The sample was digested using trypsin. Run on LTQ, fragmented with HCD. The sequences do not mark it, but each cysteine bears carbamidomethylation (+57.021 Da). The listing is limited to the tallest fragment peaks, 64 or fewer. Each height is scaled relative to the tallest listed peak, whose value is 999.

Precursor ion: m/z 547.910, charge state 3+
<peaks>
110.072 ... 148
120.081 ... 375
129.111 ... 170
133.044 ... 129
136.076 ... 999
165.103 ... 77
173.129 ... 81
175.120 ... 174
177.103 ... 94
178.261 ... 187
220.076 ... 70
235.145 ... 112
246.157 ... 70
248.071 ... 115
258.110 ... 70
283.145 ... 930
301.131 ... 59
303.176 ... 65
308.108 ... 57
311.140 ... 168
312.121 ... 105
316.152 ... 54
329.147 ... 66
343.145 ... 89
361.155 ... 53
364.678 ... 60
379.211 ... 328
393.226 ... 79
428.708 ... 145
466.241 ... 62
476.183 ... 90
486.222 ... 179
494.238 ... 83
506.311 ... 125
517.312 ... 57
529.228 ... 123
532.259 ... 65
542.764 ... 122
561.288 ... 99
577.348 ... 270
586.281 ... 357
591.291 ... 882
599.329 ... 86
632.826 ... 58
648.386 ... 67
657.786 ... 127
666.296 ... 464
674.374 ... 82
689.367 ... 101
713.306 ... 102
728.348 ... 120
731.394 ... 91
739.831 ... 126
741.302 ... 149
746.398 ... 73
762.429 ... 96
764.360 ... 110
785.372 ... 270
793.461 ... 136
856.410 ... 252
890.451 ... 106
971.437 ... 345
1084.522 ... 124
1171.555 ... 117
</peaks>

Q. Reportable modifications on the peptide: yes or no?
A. No, none.

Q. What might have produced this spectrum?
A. YFCSLDAGHPDGFR (prob. 99%)

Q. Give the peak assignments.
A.
ion	m/z
immonium H	110.072
immonium F	120.081
immonium C(cam)	133.044
immonium Y	136.076
y1	175.120
CS-CO internal	220.076
CS internal	248.071
a2	283.145
FC internal	308.108
b2	311.140
SLD internal	316.152
CSL-H2O internal	343.145
CSL internal	361.155
y6++	364.678
y3	379.211
y8++	428.708
CSLD internal	476.183
y9++	486.222
y4	494.238
y10++	542.764
y11++	586.281
y5	591.291
y12-NH3++	657.786
y12++	666.296
y6	728.348
y13++	739.831
y7	785.372
y8	856.410
y9	971.437
y10	1084.522
y11	1171.555

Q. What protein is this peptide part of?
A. Gluconolactonase protein (RHE_CH03704, Q2K3X7), residues 222 to 235.